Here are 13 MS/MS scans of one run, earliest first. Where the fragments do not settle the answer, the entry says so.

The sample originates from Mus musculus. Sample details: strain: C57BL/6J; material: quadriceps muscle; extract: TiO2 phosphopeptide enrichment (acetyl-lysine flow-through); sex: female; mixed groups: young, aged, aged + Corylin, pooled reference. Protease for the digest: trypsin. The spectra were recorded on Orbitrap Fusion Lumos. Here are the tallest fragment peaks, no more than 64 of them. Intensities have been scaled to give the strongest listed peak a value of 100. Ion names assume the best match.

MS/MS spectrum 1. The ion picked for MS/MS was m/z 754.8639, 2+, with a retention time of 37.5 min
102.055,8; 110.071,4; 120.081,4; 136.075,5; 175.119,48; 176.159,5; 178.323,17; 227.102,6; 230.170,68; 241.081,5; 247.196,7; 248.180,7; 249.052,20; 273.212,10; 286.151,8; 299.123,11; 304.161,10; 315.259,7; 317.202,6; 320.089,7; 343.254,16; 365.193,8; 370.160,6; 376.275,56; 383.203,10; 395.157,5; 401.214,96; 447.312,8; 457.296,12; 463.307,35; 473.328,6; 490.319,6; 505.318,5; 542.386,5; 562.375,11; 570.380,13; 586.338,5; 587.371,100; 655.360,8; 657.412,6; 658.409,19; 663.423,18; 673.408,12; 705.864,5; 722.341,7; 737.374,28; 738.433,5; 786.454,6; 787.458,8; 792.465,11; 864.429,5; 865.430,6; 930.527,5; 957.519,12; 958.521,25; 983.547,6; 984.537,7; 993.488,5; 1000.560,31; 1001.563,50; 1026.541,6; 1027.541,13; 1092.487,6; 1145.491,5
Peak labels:
175.119: y1
304.161: y2
401.214: y3
343.254: b1
457.296: b2
570.380: b3
657.412: b4
786.454: b5
957.519: b7
286.151: y2-18
383.203: y3-18
315.259: a1
542.386: a3
102.055: imm E
230.170: intact tag
658.409: b4+i
787.458: b5+i
958.521: b7+i
Assignment: (tmt)-INISEGNC(mmts)PER selected as M+2
Certainty: 99%
Other contenders: nothing close
Formula: C58[13C]4H104N17[15N]O21S2
Measured neutral mass: 1507.713 Da (M+2 peak)
Residues the ladder does not order: G6-N7

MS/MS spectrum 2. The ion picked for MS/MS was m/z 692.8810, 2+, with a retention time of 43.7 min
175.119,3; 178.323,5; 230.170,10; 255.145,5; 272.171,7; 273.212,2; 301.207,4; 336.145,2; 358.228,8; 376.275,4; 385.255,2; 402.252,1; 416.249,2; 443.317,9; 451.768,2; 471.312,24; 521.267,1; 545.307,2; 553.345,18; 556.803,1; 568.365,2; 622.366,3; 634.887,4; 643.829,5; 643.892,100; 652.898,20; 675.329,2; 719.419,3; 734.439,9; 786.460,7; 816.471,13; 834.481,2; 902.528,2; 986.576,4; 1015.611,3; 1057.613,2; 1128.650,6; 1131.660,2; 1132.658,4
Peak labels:
175.119: y1
272.171: y2
385.255: y3
553.345: y5
301.207: b1
358.228: b2
471.312: b3
568.365: b4
255.145: y2-17
622.366: y6-98
719.419: y7-98
816.471: y8-98
986.576: y10-98
734.439: b6-98
902.528: b8-98
1015.611: b9-98
273.212: a1
443.317: a3
643.892: p-98^2
230.170: intact tag
Assignment: (tmt)-AGLPPS(ph)PALPR
Certainty: 99%
Other contenders: nothing close
Formula: C57[13C]4H103N15[15N]O18P
Protein match: Synaptopodin (Synpo, Q8CC35)
Taxon: Mus musculus
Measured neutral mass: 1383.747 Da
Residues the ladder does not order: P5-S6, P7-A8

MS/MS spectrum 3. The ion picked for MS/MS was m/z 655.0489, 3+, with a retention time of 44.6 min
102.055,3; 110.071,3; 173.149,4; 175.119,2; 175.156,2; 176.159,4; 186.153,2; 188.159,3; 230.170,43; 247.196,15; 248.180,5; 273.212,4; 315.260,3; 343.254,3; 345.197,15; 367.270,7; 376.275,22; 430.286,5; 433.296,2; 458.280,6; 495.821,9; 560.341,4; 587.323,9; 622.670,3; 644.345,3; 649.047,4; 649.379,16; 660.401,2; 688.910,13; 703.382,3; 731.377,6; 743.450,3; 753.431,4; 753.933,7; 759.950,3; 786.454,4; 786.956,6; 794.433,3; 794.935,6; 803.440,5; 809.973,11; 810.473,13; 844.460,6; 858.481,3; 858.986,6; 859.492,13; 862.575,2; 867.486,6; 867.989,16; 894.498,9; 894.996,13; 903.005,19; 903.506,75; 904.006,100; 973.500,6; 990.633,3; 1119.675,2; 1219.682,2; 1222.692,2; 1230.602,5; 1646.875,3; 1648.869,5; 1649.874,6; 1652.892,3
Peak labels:
376.275: y1
367.270: y2^2
862.575: y3
990.633: y4
495.821: y4^2
1119.675: y5
560.341: y5^2
660.401: y7^2
688.910: y8^2
753.431: y9^2
809.973: y10^2
345.197: b1
458.280: b2
587.323: b3
644.345: b4
731.377: b5
844.460: b6
973.500: b7
1230.602: b9
794.433: b10^2
430.286: a2
703.382: a5
649.047: p-18^3
102.055: imm E
230.170: intact tag
753.933: y9^2+i
810.473: y10^2+i
Assignment: (tmt)-DLEGSLEQEK(tmt)K(tmt)
Certainty: 99%
Other contenders: nothing close
Formula: C77[13C]12H150N17[15N]3O28
Measured neutral mass: 1962.125 Da
Residues the ladder does not order: none

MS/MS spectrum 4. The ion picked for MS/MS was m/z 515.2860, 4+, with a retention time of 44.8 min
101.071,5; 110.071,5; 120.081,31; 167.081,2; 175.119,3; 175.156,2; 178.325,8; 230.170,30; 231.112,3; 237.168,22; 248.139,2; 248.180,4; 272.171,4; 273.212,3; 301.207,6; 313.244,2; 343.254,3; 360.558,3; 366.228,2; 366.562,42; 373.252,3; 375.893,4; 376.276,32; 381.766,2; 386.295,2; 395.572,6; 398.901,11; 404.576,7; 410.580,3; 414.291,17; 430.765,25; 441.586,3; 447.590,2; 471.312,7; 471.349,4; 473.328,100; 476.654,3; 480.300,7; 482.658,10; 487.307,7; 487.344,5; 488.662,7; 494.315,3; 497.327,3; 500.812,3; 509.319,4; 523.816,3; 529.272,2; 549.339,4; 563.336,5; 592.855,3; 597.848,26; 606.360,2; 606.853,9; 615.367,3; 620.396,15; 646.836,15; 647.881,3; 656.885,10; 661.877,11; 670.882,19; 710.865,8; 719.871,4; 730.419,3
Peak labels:
376.276: y1
473.328: y2
237.168: y2^2
620.396: y3
301.207: b1
373.252: b3^2
430.765: b4^2
480.300: b5^2
719.871: b9^2
563.336: b7-98^2
606.853: b8-98^2
646.836: b8-18^2
670.882: b9-98^2
710.865: b9-18^2
273.212: a1
101.071: imm Q
120.081: imm F
230.170: intact tag
Assignment: (tmt)-ASK(tmt)DVS(ph)PSQFPK(tmt)
Certainty: 85%
Other contenders: (tmt)-ASK(tmt)DVSPS(ph)QFPK(tmt) (confidence 10%)
Same sequence; the site is what is uncertain.
Formula: C81[13C]12H152N18[15N]3O28P
Protein match: Nascent polypeptide-associated complex subunit alpha, muscle-specific form (Naca, P70670)
Taxon: Mus musculus
Measured neutral mass: 2057.115 Da
Residues the ladder does not order: S2-K3, S6-Q9

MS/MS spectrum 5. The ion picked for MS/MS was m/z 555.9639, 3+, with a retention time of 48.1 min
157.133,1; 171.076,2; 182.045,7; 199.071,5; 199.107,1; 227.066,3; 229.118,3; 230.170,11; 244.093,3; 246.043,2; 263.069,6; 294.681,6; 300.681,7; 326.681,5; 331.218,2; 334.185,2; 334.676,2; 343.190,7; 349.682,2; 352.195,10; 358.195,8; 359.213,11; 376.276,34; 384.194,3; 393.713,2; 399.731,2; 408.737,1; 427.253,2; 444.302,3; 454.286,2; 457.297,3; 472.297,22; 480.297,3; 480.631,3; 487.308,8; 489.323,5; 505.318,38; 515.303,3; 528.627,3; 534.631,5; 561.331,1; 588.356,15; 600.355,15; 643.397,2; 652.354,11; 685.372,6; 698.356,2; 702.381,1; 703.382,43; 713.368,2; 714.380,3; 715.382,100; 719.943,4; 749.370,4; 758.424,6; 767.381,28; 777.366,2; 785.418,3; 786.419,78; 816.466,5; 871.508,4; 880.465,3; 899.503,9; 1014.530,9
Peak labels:
376.276: y1
505.318: y2
652.354: y3
326.681: y3^2
767.381: y4
384.194: y4^2
880.465: y5
359.213: b1
472.297: b2
600.355: b3
715.382: b4
786.419: b5
899.503: b6
1014.530: b7
487.308: y2-18
588.356: y3-64
294.681: y3-64^2
703.382: y4-64
749.370: y4-18
352.195: y4-64^2
816.466: y5-64
454.286: b2-18
698.356: b4-17
331.218: a1
444.302: a2
758.424: a5
871.508: a6
534.631: p-64^3
229.118: int. ID
244.093: int. QD
263.069: int. DM(ox)
230.170: intact tag
Assignment: (tmt)-Q(deam)IQDAIDM(ox)EK(tmt)
Certainty: 99%
Other contenders: nothing close
Formula: C65[13C]8H122N14[15N]2O25S
Protein match: ATP synthase peripheral stalk subunit b, mitochondrial (Atp5pb, Q9CQQ7)
Taxon: Mus musculus
Measured neutral mass: 1664.870 Da
Residues the ladder does not order: none

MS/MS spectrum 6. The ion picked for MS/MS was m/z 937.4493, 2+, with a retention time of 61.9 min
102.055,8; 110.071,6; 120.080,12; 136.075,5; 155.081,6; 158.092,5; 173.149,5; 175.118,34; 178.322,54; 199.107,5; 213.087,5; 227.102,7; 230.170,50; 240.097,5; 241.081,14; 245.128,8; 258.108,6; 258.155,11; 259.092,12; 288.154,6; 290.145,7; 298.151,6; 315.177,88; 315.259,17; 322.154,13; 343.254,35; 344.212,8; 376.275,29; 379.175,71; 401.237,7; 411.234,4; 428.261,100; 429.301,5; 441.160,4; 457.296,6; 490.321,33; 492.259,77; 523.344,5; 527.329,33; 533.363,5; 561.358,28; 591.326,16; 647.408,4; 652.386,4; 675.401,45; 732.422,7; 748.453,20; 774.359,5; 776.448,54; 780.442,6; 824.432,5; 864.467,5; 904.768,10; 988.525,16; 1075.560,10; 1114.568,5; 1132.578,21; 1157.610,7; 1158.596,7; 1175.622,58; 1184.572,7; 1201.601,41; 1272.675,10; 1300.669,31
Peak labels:
175.118: y1
322.154: y2
379.175: y3
492.259: y4
591.326: y5
343.254: b1
490.321: b2
561.358: b3
675.401: b4
776.448: b5
988.525: b7
1075.560: b8
1132.578: b9
158.092: y1-17
258.155: y2-64
315.177: y3-64
428.261: y4-64
527.329: y5-64
1114.568: b9-18
315.259: a1
533.363: a3
647.408: a4
748.453: a5
199.107: int. TP
213.087: int. PD
120.080: imm F
230.170: intact tag
Assignment: (tmt)-IFANTPDSGC(mmts)VLGM(ox)R selected as M+2
Certainty: 99%
Other contenders: nothing close
Formula: C76[13C]4H131N20[15N]O24S3
Protein match: ATP-dependent 6-phosphofructokinase, muscle type (Pfkm, P47857)
Taxon: Mus musculus
Measured neutral mass: 1872.884 Da (M+2 peak)
Residues the ladder does not order: P6-D7

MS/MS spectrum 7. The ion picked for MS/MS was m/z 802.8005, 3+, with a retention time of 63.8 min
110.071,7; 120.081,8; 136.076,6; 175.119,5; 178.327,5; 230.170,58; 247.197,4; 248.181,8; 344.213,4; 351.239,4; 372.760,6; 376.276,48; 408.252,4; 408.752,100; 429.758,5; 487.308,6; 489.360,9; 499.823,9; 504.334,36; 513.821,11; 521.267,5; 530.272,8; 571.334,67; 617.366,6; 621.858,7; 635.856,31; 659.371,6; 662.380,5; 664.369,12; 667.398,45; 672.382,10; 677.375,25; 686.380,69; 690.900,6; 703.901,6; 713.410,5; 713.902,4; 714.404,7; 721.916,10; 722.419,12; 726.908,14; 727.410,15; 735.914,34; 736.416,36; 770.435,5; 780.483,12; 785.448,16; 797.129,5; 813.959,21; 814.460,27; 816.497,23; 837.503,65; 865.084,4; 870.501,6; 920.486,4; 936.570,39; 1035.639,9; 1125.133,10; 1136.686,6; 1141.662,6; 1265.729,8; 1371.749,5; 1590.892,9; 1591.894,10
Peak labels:
376.276: y1
504.334: y2
667.398: y3
780.483: y4
837.503: y5
936.570: y6
1035.639: y7
1136.686: y8
1265.729: y9
1590.892: y12
344.213: b1
351.239: b2^2
816.497: b3
408.752: b3^2
513.821: b5^2
1141.662: b6
571.334: b6^2
635.856: b7^2
1371.749: b8
686.380: b8^2
735.914: b9^2
785.448: b10^2
813.959: b11^2
870.501: b12^2
487.308: y2-17
677.375: b8-18^2
726.908: b9-18^2
797.129: p-17^3
136.076: imm Y
230.170: intact tag
727.410: b9-18^2+i
736.416: b9^2+i
814.460: b11^2+i
1591.894: y12+i
Assignment: (tmt)-NK(tmt)DPLN(deam)ETVVGLYQK(tmt)
Certainty: 99%
Other contenders: nothing close
Formula: C100[13C]12H183N22[15N]3O32
Measured neutral mass: 2405.380 Da
Residues the ladder does not order: P4-L5

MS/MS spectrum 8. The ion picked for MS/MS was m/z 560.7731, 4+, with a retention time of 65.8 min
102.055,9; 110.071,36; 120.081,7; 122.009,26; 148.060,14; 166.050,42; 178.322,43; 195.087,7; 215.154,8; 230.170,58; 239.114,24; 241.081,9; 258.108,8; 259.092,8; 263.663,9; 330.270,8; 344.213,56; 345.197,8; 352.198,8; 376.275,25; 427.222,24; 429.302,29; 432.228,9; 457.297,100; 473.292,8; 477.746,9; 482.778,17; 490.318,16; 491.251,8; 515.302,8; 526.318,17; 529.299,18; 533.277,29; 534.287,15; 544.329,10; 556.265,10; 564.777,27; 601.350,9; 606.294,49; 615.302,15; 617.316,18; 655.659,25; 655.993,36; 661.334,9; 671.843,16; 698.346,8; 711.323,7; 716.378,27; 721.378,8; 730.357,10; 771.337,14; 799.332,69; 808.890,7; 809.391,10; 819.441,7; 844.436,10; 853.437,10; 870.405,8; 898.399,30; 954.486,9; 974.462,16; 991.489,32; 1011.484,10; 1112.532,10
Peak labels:
148.060: y1
819.441: y5
991.489: y7
564.777: y8^2
615.302: y9^2
671.843: y10^2
344.213: b1
457.297: b2
606.294: b3
898.399: b5
1011.484: b6
1112.532: b7
711.323: b10^2
617.316: b12^3
655.659: b13^3
698.346: b14^3
258.108: y2-18
259.092: y2-17
974.462: y7-17
808.890: y12-18^2
809.391: y12-17^2
429.302: a2
870.405: a5
556.265: p-18^4
195.087: int. HG
239.114: int. TH
352.198: int. ITH
473.292: int. K(tmt)D
544.329: int. DAK(tmt)
601.350: int. K(tmt)DQ
102.055: imm E
110.071: imm H
230.170: intact tag
655.993: b13^3+i
Assignment: (tmt)-NIC(mmts)YEITHGDAK(tmt)DQE
Certainty: 75%
Other contenders: other (confidence 25%)
Measured neutral mass: 2239.063 Da

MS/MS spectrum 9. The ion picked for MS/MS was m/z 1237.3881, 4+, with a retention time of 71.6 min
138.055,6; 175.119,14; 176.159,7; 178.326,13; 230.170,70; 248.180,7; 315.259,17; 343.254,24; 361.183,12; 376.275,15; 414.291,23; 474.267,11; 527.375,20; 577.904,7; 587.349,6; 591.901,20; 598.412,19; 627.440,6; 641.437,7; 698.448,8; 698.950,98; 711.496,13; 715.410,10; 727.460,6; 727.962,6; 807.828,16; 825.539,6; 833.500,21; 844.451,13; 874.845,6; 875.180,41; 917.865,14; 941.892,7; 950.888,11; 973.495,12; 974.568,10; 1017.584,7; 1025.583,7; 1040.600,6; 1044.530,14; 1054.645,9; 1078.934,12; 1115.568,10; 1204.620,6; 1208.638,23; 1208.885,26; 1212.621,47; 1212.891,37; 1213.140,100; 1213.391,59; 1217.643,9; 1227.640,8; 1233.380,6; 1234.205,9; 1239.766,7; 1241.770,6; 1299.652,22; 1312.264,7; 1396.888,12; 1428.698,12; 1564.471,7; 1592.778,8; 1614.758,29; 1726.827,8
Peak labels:
175.119: y1
361.183: y3
474.267: y4
587.349: y5
715.410: y6
844.451: y7
973.495: y8
1044.530: y9
1115.568: y10
1212.621: y11
1299.652: y12
1428.698: y13
1614.758: y15
343.254: b1
414.291: b2
527.375: b3
598.412: b4
711.496: b5
825.539: b6
591.901: b7^2
641.437: b8^2
1396.888: b9
698.950: b9^2
727.460: b10^2
833.500: b12^2
807.828: b17^3
1312.264: b19^2
875.180: b19^3
917.865: b20^3
950.888: b21^3
974.568: b22^3
315.259: a1
230.170: intact tag
727.962: b10^2+i
Assignment: (tmt)-IALALNK(tmt)VDGPDVALK(tmt)DSDQVAQS(ph)DGEESPAAEEQLLGER selected as M+1
Certainty: 75%
Other contenders: (tmt)-IALALNK(tmt)VDGPDVALK(tmt)DS(ph)DQVAQSDGEESPAAEEQLLGER selected as M+1 (confidence 15%); (tmt)-IALALNK(tmt)VDGPDVALK(tmt)DSDQVAQ(deam)S(ph)DGEESPAAEEQLLGER (confidence 5%)
Protein match: Protein transport protein Sec31A (Sec31a, Q3UPL0)
Taxon: Mus musculus
Measured neutral mass: 4945.523 Da (M+1 peak)

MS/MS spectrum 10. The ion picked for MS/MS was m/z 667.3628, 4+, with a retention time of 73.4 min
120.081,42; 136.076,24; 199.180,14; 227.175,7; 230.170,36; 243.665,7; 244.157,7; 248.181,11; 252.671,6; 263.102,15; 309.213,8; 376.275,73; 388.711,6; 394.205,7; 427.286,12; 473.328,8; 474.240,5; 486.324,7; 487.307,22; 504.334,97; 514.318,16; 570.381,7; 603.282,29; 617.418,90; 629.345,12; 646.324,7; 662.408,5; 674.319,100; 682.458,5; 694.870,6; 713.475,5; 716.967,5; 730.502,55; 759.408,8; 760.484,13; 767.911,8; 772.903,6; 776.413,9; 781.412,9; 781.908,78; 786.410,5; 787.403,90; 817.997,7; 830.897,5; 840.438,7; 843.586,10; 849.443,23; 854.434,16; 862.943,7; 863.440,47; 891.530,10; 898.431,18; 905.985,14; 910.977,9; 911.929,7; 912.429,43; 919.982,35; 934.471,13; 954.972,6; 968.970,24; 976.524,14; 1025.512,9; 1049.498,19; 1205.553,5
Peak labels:
376.275: y1
504.334: y2
252.671: y2^2
617.418: y3
309.213: y3^2
730.502: y4
843.586: y5
682.458: y7^2
474.240: b2
603.282: b3
674.319: b4
787.403: b5
934.471: b6
1049.498: b7
830.897: b10^2
912.429: b11^2
968.970: b12^2
1025.512: b13^2
486.324: y2-18
487.307: y2-17
244.157: y2-17^2
713.475: y4-17
716.967: y8-18^2
760.484: y9-98^2
817.997: y10-98^2
891.530: y11-98^2
1205.553: b9-98
781.908: b10-98^2
863.440: b11-98^2
919.982: b12-98^2
976.524: b13-98^2
646.324: a4
759.408: a5
199.180: int. II-28
227.175: int. II
263.102: int. FD
120.081: imm F
136.076: imm Y
230.170: intact tag
Assignment: (tmt)-N(deam)EEAIFDS(ph)SK(tmt)YIILQK(tmt)
Certainty: 90%
Other contenders: nothing close
Formula: C110[13C]12H196N22[15N]3O38P
Protein match: Titin (Ttn, A2ASS6)
Taxon: Mus musculus
Measured neutral mass: 2665.422 Da
Residues the ladder does not order: N1-E2, S8-S9

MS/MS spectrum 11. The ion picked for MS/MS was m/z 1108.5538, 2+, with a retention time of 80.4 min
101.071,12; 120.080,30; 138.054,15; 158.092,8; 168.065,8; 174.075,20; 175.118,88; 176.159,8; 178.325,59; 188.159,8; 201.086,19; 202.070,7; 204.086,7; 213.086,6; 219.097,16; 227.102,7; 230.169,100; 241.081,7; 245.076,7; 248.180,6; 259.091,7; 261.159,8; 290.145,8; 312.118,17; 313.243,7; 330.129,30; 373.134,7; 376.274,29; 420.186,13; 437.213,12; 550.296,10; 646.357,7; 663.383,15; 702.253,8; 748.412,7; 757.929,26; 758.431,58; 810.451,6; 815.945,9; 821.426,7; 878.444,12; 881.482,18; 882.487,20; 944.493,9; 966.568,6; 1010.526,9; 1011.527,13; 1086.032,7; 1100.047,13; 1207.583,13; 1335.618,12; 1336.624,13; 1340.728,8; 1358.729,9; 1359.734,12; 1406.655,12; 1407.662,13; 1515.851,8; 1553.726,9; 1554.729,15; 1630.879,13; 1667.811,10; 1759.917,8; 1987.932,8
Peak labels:
175.118: y1
290.145: y2
437.213: y3
550.296: y4
663.383: y5
810.451: y6
881.482: y7
1010.526: y8
1335.618: b8
1406.655: b9
1553.726: b10
158.092: y1-17
420.186: y3-17
646.357: y5-17
1100.047: p-17^2
373.134: int. QED
101.071: imm Q
120.080: imm F
230.169: intact tag
882.487: y7+i
1336.624: b8+i
1407.662: b9+i
1554.729: b10+i
Assignment: (tmt)-EQQEDFK(lac)EAFLLFDR
Certainty: 75%
Other contenders: other (confidence 25%)
Measured neutral mass: 2215.093 Da

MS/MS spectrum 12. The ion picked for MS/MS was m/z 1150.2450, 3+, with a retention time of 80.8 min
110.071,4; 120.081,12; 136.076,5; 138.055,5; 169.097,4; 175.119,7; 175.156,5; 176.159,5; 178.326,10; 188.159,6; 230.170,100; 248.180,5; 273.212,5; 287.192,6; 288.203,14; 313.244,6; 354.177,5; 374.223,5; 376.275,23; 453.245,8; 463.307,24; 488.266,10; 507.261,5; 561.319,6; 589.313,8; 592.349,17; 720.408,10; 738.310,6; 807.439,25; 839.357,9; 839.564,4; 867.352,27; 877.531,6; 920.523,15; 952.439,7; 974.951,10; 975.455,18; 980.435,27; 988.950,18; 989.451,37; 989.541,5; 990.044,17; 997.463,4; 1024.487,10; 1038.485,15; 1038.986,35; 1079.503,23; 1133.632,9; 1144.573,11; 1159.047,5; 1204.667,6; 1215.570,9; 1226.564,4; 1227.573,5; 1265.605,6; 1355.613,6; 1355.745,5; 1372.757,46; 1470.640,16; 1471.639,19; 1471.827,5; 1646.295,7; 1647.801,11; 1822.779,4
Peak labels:
376.275: y1
463.307: y2
592.349: y3
720.408: y4
807.439: y5
920.523: y6
1133.632: y8
1204.667: y9
1372.757: y11
1471.827: y12
989.541: y14^2
287.192: b1
374.223: b2
488.266: b3
589.313: b4
738.310: b5
867.352: b6
980.435: b7
1079.503: b8
1226.564: b9
1355.613: b10
1470.640: b11
988.950: b13^2
1038.485: b14^2
1355.745: y11-17
561.319: a4
839.357: a6
952.439: a7
169.097: int. PA
354.177: int. PAAN
453.245: int. PAANV
507.261: int. C(mmts)K(tmt)
120.081: imm F
230.170: intact tag
989.451: b13^2+i
990.044: y14^2+i
1038.986: b14^2+i
1227.573: b9+i
1471.639: b11+i
Assignment: (tmt)-GSNTC(mmts)ELVFEDC(mmts)K(tmt)VPAANVLSQESK(tmt) selected as M+1
Certainty: 99%
Other contenders: nothing close
Formula: C138[13C]12H246N33[15N]3O47S4
Protein match: Isovaleryl-CoA dehydrogenase, mitochondrial (Ivd, Q9JHI5)
Taxon: Mus musculus
Measured neutral mass: 3447.713 Da (M+1 peak)
Residues the ladder does not order: C12-K13, P15-A16, N18-V19

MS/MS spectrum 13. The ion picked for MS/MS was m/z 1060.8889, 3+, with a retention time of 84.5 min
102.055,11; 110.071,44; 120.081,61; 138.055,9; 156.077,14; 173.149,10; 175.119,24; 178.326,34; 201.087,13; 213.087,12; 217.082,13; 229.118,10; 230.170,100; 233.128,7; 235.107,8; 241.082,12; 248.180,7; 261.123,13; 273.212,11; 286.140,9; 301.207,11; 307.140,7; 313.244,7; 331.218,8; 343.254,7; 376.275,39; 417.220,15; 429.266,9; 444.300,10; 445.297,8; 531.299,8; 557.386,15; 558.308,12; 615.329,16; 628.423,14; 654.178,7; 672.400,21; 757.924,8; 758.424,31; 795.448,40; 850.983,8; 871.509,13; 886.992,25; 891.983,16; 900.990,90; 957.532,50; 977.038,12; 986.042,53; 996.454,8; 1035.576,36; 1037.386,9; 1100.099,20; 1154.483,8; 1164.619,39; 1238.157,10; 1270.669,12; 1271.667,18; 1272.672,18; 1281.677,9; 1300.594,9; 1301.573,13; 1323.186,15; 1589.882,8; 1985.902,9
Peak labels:
331.218: b1
444.300: b2
557.386: b3
628.423: b4
871.509: b7
672.400: b9^2
758.424: b11^2
900.990: b13^2
957.532: b14^2
986.042: b15^2
1035.576: b16^2
1100.099: b17^2
1164.619: b18^2
1238.157: b19^2
1281.677: b20^2
217.082: y2-18
891.983: b13-18^2
977.038: b15-18^2
1272.672: b20-18^2
1323.186: b21-18^2
201.087: int. AE
229.118: int. VE
235.107: int. FS
286.140: int. GK(succ)
102.055: imm E
120.081: imm F
230.170: intact tag
Assignment: (tmt)-TLLAAGDK(tmt)DGDGK(succ)IGVEEFSTLVAES
Certainty: 85%
Other contenders: other (confidence 15%)
Formula: C133[13C]8H228N30[15N]2O50
Protein match: Parvalbumin alpha (Pvalb, P32848)
Taxon: Mus musculus
Measured neutral mass: 3179.645 Da
Residues the ladder does not order: A5-D7, K8-D9, G10-D11, G12-K13, T21-S26